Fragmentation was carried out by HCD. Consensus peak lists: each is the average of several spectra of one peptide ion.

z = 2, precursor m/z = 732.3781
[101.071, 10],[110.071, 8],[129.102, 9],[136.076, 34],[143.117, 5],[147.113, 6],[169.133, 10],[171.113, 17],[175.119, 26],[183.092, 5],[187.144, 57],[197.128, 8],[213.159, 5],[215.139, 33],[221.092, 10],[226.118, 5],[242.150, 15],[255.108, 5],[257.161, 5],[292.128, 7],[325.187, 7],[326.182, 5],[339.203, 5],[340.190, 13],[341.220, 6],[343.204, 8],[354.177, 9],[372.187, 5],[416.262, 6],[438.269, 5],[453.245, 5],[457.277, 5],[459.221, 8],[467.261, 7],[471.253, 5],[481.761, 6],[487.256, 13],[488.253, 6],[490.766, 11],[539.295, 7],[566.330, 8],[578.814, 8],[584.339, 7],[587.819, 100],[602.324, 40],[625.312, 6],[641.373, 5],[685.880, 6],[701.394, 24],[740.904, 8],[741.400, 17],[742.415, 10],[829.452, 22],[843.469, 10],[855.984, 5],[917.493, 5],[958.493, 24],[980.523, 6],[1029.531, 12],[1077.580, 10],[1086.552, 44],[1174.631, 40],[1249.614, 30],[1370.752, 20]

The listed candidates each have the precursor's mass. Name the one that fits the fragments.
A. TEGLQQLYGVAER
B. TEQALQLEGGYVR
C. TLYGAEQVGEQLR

Answer: C (TLYGAEQVGEQLR). Number of matched b and y ions: 1 for A, 1 for B and 11 for C.

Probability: 99%
Annotation: Q immonium = 101.071; Y immonium = 136.076; y1 = 175.119; a2 = 187.144; b2-H2O = 197.128; b2 = 215.139; internal YG = 221.092; internal QL = 242.150; internal YGA = 292.128; y3 = 416.262; b5-H2O = 488.253; y5 = 602.324; y11^2 = 625.312; y6 = 701.394; y7 = 829.452; y8 = 958.493; y9 = 1029.531; y10 = 1086.552; y11 = 1249.614